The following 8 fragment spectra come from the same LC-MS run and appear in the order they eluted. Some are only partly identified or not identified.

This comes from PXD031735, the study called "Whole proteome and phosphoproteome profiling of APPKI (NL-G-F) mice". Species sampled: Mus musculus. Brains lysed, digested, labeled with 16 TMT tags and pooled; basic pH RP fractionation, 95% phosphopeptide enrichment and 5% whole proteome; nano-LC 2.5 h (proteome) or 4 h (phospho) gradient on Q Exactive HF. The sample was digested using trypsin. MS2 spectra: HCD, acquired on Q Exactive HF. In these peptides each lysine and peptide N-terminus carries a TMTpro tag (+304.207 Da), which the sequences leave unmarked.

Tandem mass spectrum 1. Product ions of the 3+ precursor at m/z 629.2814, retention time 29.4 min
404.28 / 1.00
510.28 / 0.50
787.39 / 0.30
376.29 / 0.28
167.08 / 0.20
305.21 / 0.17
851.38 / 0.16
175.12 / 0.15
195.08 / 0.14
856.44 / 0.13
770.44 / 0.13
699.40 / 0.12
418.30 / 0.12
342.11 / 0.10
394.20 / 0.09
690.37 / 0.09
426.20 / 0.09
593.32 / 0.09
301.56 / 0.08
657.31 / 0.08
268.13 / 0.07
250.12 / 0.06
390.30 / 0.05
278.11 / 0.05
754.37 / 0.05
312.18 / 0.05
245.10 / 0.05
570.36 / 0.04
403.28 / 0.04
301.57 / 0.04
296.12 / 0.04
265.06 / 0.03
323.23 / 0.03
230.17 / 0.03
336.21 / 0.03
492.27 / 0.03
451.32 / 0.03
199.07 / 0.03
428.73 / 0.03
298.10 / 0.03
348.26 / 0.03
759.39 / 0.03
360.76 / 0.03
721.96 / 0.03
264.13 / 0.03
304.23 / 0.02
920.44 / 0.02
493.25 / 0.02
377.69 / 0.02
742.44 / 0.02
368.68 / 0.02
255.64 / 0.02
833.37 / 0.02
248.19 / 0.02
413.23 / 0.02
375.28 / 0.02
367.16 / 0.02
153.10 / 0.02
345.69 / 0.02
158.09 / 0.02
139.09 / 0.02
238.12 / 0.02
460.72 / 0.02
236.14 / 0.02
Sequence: VPS(+79.97)EAPS(+79.97)PM(+15.99)PTHR (very high, 99%)
Monoisotopic mass: 1884.8167 Da
Fragment ions: 158.09: y1-NH3, 175.12: y1, 245.10: int. PM(+15.99), 255.64: y4++, 265.06: int. PS(+79.97), 305.21: intact tag, 312.18: y2, 345.69: y6-CH4SO++, 368.68: y6-H2O++, 376.29: a1, 377.69: y6++, 404.28: b1, 413.23: y3, 460.72: y8-H3PO4++, 492.27: y4-H2O, 493.25: y4-NH3, 510.28: y4, 570.36: b3-H3PO4, 593.32: y5-CH4SO, 657.31: y5, 690.37: y6-CH4SO, 699.40: b4-H3PO4, 754.37: y6, 770.44: b5-H3PO4, 920.44: y8-H3PO4

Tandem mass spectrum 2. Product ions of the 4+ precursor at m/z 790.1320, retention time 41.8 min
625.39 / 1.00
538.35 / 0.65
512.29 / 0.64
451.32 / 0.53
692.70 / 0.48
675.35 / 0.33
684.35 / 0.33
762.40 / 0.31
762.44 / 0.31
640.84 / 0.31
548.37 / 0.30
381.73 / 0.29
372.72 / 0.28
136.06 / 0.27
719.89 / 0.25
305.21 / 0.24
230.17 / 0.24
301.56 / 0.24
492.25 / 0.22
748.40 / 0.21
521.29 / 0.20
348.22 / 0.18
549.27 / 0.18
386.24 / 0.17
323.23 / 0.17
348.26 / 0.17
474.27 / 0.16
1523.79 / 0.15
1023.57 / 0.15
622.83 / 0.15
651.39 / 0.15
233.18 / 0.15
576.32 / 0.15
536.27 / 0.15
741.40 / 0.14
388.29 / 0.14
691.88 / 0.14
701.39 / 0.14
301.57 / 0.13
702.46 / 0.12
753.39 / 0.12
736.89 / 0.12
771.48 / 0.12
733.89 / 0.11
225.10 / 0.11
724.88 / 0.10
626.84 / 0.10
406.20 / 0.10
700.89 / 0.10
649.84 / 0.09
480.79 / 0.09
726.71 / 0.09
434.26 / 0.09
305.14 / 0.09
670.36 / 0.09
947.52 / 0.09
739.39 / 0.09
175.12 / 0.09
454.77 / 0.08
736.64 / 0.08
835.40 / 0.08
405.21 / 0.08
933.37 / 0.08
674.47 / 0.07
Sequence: RQLS(+79.97)HDQESVGPPS(+79.97)LDGQHSSK (very high, 99%)
Monoisotopic mass: 3156.4888 Da
Fragment ions: 225.10: int. HS, 305.21: intact tag, 372.72: y4-H2O++, 381.73: y4++, 386.24: b4-H3PO4++, 451.32: y1, 454.77: b5-H3PO4++, 474.27: y6++, 512.29: b6-H3PO4++, 538.35: y2, 576.32: b7-H3PO4++, 622.83: y9-H3PO4++, 625.39: y3, 640.84: b8-H3PO4++, 674.47: a3, 684.35: b9-H3PO4++, 702.46: b3, 719.89: y11-H3PO4++, 733.89: b10-H3PO4++, 748.40: y12-H3PO4++, 762.40: b11-H3PO4++, 762.44: y4, 771.48: b4-H3PO4, 947.52: y6, 1023.57: b6-H3PO4, 1523.79: b11-H3PO4

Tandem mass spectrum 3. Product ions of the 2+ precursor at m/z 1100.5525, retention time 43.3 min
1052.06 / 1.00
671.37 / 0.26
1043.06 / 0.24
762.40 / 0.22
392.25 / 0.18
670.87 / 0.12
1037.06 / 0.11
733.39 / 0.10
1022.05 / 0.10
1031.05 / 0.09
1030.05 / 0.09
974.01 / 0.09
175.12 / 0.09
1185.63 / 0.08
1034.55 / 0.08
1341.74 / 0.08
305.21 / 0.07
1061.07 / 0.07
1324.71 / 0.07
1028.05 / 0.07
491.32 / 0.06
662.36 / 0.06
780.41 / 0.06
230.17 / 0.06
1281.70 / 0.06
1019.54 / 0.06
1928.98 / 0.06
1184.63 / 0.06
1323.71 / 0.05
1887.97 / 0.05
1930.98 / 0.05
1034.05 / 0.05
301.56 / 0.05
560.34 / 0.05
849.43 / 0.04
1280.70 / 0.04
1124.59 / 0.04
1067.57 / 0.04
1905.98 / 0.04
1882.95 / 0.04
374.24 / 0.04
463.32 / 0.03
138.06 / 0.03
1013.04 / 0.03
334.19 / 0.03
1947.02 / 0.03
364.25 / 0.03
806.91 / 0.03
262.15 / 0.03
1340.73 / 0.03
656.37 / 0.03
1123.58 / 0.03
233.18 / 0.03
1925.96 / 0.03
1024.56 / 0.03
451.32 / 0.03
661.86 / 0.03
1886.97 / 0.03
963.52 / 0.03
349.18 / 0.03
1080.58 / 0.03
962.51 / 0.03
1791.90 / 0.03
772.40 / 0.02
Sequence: SVS(+79.97)SDSLGPPRPVSTSSR (moderate, 75%); else SVSS(+79.97)DSLGPPRPVSTSSR (very low, 15%)
Fragment ions, taking the likeliest candidate: 175.12: y1, 262.15: y2, 305.21: intact tag, 349.18: y3, 364.25: a1, 392.25: b1, 463.32: a2, 491.32: b2, 560.34: b3-H3PO4, 661.86: y13-H2O++, 670.87: y13++, 733.39: y7, 762.40: b5-H3PO4, 849.43: b6-H3PO4, 962.51: b7-H3PO4, 963.52: b7-H3PO4 isotope, 1019.54: b8-H3PO4, 1123.58: y11-NH3, 1323.71: y13-NH3, 1324.71: y13-NH3 isotope, 1340.73: y13

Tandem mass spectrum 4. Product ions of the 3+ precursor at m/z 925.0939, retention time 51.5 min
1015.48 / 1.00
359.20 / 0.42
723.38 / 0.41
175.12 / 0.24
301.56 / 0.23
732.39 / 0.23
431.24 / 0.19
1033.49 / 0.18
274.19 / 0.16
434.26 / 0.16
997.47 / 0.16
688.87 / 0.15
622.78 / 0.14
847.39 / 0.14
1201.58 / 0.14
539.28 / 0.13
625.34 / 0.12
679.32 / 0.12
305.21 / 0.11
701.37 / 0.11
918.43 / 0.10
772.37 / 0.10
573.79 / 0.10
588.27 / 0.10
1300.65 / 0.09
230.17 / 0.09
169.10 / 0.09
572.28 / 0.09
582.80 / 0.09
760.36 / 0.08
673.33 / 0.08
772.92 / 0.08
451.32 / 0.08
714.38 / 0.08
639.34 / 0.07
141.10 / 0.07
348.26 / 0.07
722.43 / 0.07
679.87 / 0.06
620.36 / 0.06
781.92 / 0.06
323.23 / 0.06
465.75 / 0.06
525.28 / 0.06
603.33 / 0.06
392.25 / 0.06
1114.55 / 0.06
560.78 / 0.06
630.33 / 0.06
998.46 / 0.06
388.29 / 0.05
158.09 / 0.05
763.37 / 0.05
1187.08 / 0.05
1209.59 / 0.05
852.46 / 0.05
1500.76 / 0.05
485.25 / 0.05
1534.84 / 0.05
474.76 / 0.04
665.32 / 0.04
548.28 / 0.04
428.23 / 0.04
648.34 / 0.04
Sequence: ETRTS(+79.97)SESIVSVPASSTSGS(+79.97)PSR (low, 60%); else ET(+79.97)RTSSESIVSVPASSTSGS(+79.97)PSR (very low, 20%); else ETRT(+79.97)SSESIVSVPASSTSGS(+79.97)PSR (very low, 15%)
Fragment ions, taking the likeliest candidate: 141.10: int. PA-CO, 158.09: y1-NH3, 169.10: int. PA, 175.12: y1, 305.21: intact tag, 359.20: y3, 428.23: y4-H3PO4, 431.24: b5-H3PO4++, 434.26: b1, 474.76: b6-H3PO4++, 485.25: y5-H3PO4, 539.28: b7-H3PO4++, 572.28: y6-H3PO4, 582.80: b8-H3PO4++, 588.27: b7++, 622.78: b8-H2O++, 639.34: b9-H3PO4++, 673.33: y7-H3PO4, 679.32: b9-H2O++, 688.87: b10-H3PO4++, 732.39: b11-H3PO4++, 760.36: y8-H3PO4, 772.37: b11-H2O++, 781.92: b12-H3PO4++, 847.39: y9-H3PO4, 918.43: y10-H3PO4, 1015.48: y11-H3PO4, 1114.55: y12-H3PO4, 1201.58: y13-H3PO4, 1300.65: y14-H3PO4, 1500.76: y16-H3PO4

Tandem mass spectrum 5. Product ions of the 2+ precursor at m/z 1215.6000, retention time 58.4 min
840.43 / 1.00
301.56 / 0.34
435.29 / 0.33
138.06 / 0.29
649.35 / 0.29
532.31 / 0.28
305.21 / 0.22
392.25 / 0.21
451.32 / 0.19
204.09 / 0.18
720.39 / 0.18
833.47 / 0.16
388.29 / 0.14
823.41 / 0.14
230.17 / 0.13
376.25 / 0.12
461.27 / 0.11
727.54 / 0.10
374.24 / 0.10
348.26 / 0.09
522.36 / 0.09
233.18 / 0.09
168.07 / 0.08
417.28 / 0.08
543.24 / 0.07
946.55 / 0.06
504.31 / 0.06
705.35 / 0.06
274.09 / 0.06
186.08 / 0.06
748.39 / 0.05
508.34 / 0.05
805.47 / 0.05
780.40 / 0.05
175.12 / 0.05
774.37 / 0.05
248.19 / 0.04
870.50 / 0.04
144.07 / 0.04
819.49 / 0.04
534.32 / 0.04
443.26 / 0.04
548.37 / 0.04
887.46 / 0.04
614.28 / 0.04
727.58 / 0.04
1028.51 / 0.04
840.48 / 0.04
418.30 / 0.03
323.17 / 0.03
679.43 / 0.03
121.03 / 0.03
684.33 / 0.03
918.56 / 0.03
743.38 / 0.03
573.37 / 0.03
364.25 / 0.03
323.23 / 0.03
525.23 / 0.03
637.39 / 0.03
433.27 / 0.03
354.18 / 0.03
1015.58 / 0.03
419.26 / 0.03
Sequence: AGTDALLS(+79.97)TSTSTPPQQNTR (low, 45%); else AGTDALLSTS(+79.97)TSTPPQQNTR (very low, 20%); else AGTDALLST(+79.97)STSTPPQQNTR (very low, 15%); else AGTDALLSTST(+79.97)STPPQQNTR (very low, 10%)
Fragment ions, taking the likeliest candidate: 175.12: y1, 305.21: intact tag, 323.17: int. PPQ, 348.26: a1, 354.18: int. PQQ, 376.25: b1, 433.27: b2, 534.32: b3, 649.35: b4, 720.39: b5, 743.38: y6, 805.47: a6, 823.41: y7-NH3, 833.47: b6, 840.43: y7, 918.56: a7, 946.55: b7, 1015.58: b8-H3PO4, 1028.51: y9

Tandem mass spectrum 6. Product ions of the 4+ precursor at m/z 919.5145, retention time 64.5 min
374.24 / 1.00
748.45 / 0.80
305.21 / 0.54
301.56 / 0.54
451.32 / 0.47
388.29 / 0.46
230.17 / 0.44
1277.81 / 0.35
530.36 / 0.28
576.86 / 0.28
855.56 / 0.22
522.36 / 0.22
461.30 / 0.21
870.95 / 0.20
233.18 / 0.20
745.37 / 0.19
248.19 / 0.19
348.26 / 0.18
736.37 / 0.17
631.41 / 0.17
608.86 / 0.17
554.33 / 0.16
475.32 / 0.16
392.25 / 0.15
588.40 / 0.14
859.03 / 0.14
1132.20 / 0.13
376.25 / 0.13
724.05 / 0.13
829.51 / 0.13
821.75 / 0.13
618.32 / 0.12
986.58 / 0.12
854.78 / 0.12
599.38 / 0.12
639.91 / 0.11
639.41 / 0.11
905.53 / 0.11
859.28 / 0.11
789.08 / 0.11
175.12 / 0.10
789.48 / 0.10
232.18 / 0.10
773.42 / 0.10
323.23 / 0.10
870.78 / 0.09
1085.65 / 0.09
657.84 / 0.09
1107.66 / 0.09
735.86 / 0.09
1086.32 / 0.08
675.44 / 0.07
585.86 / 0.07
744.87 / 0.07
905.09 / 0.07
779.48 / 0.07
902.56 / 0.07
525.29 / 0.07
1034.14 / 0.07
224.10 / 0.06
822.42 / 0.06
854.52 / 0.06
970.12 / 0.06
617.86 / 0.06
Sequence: S(+79.97)PM(+15.99)PKS(+79.97)PVEEVKPKPEAK (very high, 99%)
Monoisotopic mass: 3674.0238 Da
Fragment ions: 305.21: intact tag, 451.32: y1, 522.36: y2, 618.32: b3-H3PO4, 639.41: y6++, 639.91: y6++ isotope, 657.84: b6-H3PO4++, 748.45: y4, 855.56: y7++, 905.09: y8++, 986.58: int. PVEEVK, 1034.14: y10++, 1132.20: y12++, 1277.81: y6

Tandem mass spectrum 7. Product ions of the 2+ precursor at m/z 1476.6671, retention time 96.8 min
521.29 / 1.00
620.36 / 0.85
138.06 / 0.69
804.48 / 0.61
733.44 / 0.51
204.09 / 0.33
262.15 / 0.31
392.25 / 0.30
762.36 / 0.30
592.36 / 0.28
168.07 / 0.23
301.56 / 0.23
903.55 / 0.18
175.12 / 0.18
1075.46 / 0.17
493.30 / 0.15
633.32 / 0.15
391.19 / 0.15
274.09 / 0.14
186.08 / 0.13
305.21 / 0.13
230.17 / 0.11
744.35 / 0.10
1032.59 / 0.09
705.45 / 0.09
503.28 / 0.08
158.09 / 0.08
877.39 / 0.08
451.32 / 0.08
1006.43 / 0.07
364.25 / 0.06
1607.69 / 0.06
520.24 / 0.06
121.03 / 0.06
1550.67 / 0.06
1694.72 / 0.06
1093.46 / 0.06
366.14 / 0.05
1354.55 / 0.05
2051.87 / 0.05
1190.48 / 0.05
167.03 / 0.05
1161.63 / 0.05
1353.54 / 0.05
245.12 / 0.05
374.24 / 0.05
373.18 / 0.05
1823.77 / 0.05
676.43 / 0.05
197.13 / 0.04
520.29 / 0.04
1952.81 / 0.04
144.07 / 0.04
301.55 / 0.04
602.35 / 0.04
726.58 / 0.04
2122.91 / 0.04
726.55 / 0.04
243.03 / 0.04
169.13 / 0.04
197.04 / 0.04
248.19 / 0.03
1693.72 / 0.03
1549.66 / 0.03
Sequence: SEVIAVEESGPVYDS(+79.97)EDELEESR (high, 90%); else SEVIAVEES(+79.97)GPVYDSEDELEESR (very low, 10%)
Monoisotopic mass: 2951.3133 Da
Fragment ions, taking the likeliest candidate: 158.09: y1-NH3, 169.13: int. PV-CO, 175.12: y1, 197.13: int. PV, 245.12: y2-NH3, 262.15: y2, 305.21: intact tag, 364.25: a1, 373.18: y3-H2O, 391.19: y3, 392.25: b1, 493.30: a2, 503.28: b2-H2O, 520.24: y4, 521.29: b2, 592.36: a3, 602.35: b3-H2O, 620.36: b3, 633.32: y5, 705.45: a4, 733.44: b4, 744.35: y6-H2O, 762.36: y6, 804.48: b5, 877.39: y7, 903.55: b6, 1006.43: y8, 1032.59: b7, 1075.46: y9-H3PO4, 1161.63: b8, 1190.48: y10-H3PO4, 1353.54: y11-H3PO4, 1354.55: y11-H3PO4 isotope, 1549.66: y13-H3PO4, 1550.67: y13-H3PO4 isotope, 1693.72: y15-H3PO4, 1694.72: y15-H3PO4 isotope

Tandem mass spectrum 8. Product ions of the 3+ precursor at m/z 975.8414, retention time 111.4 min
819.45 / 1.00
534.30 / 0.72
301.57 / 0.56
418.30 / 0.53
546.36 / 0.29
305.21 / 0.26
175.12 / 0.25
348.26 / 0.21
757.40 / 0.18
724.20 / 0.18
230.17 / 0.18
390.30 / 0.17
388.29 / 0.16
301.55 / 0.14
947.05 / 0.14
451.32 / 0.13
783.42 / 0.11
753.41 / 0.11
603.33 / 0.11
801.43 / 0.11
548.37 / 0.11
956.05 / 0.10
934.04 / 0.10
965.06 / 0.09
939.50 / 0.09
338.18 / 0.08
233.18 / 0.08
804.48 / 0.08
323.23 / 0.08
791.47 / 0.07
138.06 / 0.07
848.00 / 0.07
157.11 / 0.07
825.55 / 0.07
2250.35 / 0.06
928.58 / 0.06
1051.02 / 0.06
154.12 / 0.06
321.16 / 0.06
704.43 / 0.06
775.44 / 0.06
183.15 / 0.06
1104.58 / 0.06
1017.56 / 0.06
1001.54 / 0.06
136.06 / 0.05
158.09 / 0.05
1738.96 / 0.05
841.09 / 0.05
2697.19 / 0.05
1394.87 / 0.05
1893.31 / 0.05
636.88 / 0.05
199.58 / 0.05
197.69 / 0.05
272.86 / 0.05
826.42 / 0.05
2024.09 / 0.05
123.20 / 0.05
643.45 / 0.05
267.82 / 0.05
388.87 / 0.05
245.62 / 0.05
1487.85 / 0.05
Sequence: LQTGDPTSPIKLS(+79.97)PTS(+79.97)PVYR (moderate, 75%); else LQTGDPTS(+79.97)PIKLSPTS(+79.97)PVYR (very low, 20%)
Fragment ions, taking the likeliest candidate: 157.11: y1-H2O, 158.09: y1-NH3, 175.12: y1, 305.21: intact tag, 321.16: y2-NH3, 338.18: y2, 390.30: a1, 418.30: b1, 534.30: y4, 546.36: b2, 603.33: y5-H3PO4, 643.45: int. PIK, 704.43: b4, 819.45: b5, 928.58: int. PTSPIK, 965.06: b13-H3PO4++, 1017.56: b7, 1104.58: b8